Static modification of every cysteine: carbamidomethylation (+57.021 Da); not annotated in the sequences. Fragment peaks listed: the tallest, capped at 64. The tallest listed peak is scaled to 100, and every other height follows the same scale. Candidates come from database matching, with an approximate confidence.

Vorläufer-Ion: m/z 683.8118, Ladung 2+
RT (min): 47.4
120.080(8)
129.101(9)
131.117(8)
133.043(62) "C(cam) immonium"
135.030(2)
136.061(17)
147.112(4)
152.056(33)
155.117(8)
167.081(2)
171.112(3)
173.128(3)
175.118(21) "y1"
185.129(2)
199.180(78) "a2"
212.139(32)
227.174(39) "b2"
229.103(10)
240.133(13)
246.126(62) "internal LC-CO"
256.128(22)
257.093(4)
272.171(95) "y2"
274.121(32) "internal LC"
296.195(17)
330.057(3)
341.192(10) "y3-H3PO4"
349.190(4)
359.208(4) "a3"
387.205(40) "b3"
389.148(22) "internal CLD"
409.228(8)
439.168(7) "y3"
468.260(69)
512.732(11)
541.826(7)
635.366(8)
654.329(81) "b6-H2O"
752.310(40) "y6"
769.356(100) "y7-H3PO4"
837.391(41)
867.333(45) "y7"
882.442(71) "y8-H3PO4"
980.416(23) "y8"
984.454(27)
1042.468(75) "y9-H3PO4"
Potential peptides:
* LLCLDGQQS(+79.97)PR	0.99
Molecular formula: C53H92N17O21PS
Calculated monoisotopic mass: 1365.6112 Da
Mass error: -1.6 ppm
Bonds covered: 7 of 10
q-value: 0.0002
Protein match: Nuclear RNA export factor 3 (NXF3, Q9H4D5)
Location: 306-316
Taxon: Homo sapiens
Observed mass: 1365.609 Da
Order not fixed by the main ion series: G6-Q8

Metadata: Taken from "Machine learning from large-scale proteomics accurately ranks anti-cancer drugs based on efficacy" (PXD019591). Derived from Homo sapiens. The sample: material: cancer cell line. Protease for the digest: trypsin. For these measurements the instrument was Q Exactive Plus.